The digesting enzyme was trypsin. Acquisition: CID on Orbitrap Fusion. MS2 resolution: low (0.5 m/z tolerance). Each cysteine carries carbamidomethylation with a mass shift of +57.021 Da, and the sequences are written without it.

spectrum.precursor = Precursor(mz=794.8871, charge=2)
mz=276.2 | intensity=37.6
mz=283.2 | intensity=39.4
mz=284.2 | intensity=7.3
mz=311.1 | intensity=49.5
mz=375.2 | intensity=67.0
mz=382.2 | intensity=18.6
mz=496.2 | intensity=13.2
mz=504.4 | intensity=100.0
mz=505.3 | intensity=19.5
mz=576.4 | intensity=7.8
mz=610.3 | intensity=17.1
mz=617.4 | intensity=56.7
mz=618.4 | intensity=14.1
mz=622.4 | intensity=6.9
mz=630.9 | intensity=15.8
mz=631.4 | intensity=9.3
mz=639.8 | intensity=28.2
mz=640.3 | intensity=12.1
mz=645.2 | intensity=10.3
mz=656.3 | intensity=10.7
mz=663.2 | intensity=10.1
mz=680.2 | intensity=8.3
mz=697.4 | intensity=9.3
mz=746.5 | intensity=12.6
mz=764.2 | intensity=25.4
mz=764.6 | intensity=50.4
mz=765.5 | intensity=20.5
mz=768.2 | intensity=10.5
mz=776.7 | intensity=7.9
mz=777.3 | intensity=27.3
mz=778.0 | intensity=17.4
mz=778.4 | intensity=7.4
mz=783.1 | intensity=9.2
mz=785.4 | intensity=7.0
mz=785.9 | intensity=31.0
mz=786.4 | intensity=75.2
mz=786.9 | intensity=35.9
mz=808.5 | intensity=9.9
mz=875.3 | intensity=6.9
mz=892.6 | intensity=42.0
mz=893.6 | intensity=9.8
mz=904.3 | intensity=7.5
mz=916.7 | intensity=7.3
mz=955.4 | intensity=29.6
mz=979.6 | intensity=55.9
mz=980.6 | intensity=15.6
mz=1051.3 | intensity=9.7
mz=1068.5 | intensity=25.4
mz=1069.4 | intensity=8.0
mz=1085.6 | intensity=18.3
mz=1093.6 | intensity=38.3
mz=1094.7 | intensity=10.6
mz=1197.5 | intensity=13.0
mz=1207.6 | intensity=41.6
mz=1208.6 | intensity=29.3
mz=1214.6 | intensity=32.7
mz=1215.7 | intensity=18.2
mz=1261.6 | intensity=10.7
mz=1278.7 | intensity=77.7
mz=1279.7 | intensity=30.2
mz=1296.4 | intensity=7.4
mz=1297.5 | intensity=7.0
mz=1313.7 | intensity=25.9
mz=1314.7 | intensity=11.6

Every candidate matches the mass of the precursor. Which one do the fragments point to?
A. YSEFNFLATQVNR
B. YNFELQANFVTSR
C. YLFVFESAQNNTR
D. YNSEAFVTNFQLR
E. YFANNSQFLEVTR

E = YFANNSQFLEVTR.

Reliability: 99%
What each peak is:
ion	m/z
y(2)	276.2
a(2)	283.2
b(2)	311.1
y(3)	375.2
b(3)	382.2
b(4)	496.2
y(4)	504.4
y(4)+i	505.3
b(5)	610.3
y(5)	617.4
y(5)+i	618.4
y(11)^2	639.8
b(6)	697.4
y(6)-18	746.5
y(6)	764.6
y(6)+i	765.5
p-18^2	785.9
b(7)-17	808.5
y(7)	892.6
y(7)+i	893.6
b(8)-17	955.4
y(8)	979.6
y(8)+i	980.6
b(9)-17	1068.5
b(9)-17+i	1069.4
b(9)	1085.6
y(9)	1093.6
y(9)+i	1094.7
b(10)-17	1197.5
y(10)	1207.6
y(10)+i	1208.6
b(10)	1214.6
b(10)+i	1215.7
y(11)	1278.7
y(11)+i	1279.7
b(11)	1313.7
b(11)+i	1314.7